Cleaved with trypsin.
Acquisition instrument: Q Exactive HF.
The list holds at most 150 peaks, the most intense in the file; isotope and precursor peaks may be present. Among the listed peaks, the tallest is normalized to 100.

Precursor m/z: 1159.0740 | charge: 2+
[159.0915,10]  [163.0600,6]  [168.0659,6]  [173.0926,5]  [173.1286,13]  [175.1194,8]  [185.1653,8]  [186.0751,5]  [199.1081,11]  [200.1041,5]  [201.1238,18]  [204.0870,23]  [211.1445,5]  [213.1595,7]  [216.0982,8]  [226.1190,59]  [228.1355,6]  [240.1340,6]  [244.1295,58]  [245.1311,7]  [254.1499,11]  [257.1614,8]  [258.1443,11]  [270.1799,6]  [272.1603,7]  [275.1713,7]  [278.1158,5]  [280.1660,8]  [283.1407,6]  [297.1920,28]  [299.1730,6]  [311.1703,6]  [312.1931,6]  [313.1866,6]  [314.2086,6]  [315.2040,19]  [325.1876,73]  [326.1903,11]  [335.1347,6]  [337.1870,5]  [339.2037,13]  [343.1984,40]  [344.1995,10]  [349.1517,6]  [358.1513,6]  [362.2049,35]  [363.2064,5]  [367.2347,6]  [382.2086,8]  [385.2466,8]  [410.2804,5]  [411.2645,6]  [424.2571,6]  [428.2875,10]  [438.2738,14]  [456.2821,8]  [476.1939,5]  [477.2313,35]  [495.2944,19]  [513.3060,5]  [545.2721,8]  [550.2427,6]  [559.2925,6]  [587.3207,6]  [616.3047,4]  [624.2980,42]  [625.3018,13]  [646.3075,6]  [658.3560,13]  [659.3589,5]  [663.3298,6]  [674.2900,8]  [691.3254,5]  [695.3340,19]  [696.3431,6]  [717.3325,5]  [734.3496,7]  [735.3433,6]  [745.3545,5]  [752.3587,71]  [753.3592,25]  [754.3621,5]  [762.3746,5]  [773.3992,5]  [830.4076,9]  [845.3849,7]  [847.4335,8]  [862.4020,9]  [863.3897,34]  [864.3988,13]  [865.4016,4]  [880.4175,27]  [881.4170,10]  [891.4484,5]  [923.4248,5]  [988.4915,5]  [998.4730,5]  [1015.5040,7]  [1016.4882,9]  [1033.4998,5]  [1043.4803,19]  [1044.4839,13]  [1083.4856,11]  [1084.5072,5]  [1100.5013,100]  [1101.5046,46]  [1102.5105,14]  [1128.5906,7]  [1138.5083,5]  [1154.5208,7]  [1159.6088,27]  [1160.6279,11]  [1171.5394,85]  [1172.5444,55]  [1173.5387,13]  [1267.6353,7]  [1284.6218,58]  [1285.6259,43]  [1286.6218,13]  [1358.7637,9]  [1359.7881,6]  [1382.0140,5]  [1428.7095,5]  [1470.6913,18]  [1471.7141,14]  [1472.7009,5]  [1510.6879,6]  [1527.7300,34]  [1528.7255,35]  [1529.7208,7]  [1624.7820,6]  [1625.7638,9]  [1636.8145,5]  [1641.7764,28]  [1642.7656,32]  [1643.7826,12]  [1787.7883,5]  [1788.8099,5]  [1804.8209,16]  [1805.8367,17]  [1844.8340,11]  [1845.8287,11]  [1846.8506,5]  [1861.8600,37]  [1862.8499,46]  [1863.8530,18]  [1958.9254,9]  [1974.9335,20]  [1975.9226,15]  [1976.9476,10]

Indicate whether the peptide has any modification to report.
Modifications to report: none.

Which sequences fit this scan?
AATVLGYNGWLAGYQGAFDSQK
Probability correct: 0.99

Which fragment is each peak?
imm W 159.0915
int AT 173.0926
int TV-CO 173.1286
int VL-CO 185.1653
int TV 201.1238
int VL 213.1595
int SQ 216.0982
b3-H2O+ 226.1190
b3+ 244.1295
b3+ isotope 245.1311
int ATV-H2O 254.1499
y2-H2O+ 257.1614
y2-NH3+ 258.1443
int VLG 270.1799
int ATV 272.1603
y2+ 275.1713
int YN 278.1158
int TVL 314.2086
a4+ 315.2040
b4-H2O+ 325.1876
b4-H2O+ isotope 326.1903
int GYN 335.1347
b4+ 343.1984
b4+ isotope 344.1995
int GYQ 349.1517
int NGW 358.1513
y3+ 362.2049
y3+ isotope 363.2064
int ATVL 385.2466
a5+ 428.2875
b5-H2O+ 438.2738
b5+ 456.2821
y4+ 477.2313
b6-H2O+ 495.2944
b6+ 513.3060
y5+ 624.2980
y5+ isotope 625.3018
b7-H2O+ 658.3560
b7-H2O+ isotope 659.3589
y6+ 695.3340
y6+ isotope 696.3431
y7-H2O+ 734.3496
y7+ 752.3587
y7+ isotope 753.3592
y7+ 2nd isotope 754.3621
b9-NH3+ 830.4076
b9+ 847.4335
y8-H2O+ 862.4020
y8-NH3+ 863.3897
y8-NH3+ isotope 864.3988
y8-NH3+ 2nd isotope 865.4016
y8+ 880.4175
y8+ isotope 881.4170
b10-H2O+ 1015.5040
b10-NH3+ 1016.4882
b10+ 1033.4998
y9+ 1043.4803
y9+ isotope 1044.4839
y10-NH3+ 1083.4856
y10+ 1100.5013
y10+ isotope 1101.5046
y10+ 2nd isotope 1102.5105
b11-H2O+ 1128.5906
y11-NH3+ 1154.5208
y11+ 1171.5394
y11+ isotope 1172.5444
y11+ 2nd isotope 1173.5387
y12+ 1284.6218
y12+ isotope 1285.6259
y12+ 2nd isotope 1286.6218
y13+ 1470.6913
y14-NH3+ 1510.6879
y14+ 1527.7300
y14+ isotope 1528.7255
y14+ 2nd isotope 1529.7208
y15+ 1641.7764
y15+ isotope 1642.7656
y15+ 2nd isotope 1643.7826
y16-NH3+ 1787.7883
y16+ 1804.8209
y16+ isotope 1805.8367
y17-NH3+ 1844.8340
y17-NH3+ isotope 1845.8287
y17+ 1861.8600
y17+ isotope 1862.8499
y17+ 2nd isotope 1863.8530
y18+ 1974.9335
y18+ isotope 1975.9226

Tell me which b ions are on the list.
b3, b4, b5, b6, b9 and b10.

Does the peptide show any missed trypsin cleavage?
No missed cleavages.

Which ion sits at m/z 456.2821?
For m/z 456.2821, the assignment is b5+: the first 5 residues (AATVL), charge 1+.